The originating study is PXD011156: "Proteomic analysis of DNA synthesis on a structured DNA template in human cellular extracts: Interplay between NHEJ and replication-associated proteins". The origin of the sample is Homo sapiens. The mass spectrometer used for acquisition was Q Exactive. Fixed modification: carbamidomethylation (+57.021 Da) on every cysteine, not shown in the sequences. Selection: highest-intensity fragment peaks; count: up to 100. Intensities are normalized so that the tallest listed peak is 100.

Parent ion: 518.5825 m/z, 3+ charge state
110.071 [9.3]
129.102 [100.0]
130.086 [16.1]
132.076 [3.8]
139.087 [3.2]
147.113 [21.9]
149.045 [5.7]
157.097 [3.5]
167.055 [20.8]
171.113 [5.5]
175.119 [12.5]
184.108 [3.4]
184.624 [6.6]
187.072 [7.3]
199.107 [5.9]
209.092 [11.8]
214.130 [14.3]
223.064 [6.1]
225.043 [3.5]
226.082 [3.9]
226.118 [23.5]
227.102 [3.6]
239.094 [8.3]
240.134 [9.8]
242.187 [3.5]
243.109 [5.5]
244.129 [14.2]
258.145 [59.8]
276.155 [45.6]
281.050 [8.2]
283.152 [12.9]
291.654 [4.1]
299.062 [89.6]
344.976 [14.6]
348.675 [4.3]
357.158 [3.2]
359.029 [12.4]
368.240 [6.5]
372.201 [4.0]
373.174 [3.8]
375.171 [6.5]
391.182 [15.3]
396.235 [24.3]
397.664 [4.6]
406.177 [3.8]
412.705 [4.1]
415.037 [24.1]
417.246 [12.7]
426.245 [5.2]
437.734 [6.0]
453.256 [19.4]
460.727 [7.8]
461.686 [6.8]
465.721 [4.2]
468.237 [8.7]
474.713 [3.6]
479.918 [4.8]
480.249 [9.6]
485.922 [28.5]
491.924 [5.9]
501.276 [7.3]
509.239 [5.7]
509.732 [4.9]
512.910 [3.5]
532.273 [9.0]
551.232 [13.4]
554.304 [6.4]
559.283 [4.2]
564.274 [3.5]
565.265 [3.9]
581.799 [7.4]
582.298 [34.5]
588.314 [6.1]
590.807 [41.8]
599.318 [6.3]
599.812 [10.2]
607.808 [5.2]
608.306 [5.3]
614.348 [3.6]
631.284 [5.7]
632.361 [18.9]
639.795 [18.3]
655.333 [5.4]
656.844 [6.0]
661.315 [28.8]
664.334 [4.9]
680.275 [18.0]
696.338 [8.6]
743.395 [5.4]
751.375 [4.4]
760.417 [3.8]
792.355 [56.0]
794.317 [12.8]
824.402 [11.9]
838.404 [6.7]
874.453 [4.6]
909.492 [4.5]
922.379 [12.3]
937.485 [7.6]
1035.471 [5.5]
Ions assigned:
147.113 y1+ +K
276.155 y2+ +E
391.182 y3+ +D
632.361 y5+ +IK
760.417 y6+ +Q
874.453 y7+ +N
437.734 y7++
214.130 b2+ +RG
551.232 b5+ +S[+79.9663]IG
680.275 b6+ +E
794.317 b7+ +N
397.664 b7++
922.379 b8+ +Q
461.686 b8++
1035.471 b9+ +I
639.795 b11++ +KD
129.102 y1-H2O+
130.086 y1-NH3+
258.145 y2-H2O+
373.174 y3-H2O+
614.348 y5-H2O+
743.395 y6-NH3+
372.201 y6-NH3++
283.152 b3-H3PO4+
396.235 b4-H3PO4+
239.094 b4-NH3++
453.256 b5-H3PO4+
291.654 b6-H3PO4++
696.338 b7-H3PO4+
348.675 b7-H3PO4++
824.402 b8-H3PO4+
412.705 b8-H3PO4++
937.485 b9-H3PO4+
590.807 b11-H3PO4++
631.284 b11-NH3++
655.333 b12-H3PO4++
485.922 prec-H3PO4+++
512.910 prec-NH3+++
171.113 internal-IG
187.072 internal-GE
242.187 internal-IK
243.109 internal-NQ
244.129 internal-KD
Proposed sequence: RGS[+79.9663]IGENQIKDEK
Reliability: 99%
Molecular formula: C60H105N20O26P
Calculated monoisotopic mass: 1552.7247 Da
Precursor error: +0.7 ppm
Matched intensity: 52%
Backbone bonds with an ion: 9 of 12
Observed mass: 1552.726 Da
Order not shown by the fragments: R1-G2, S3-G5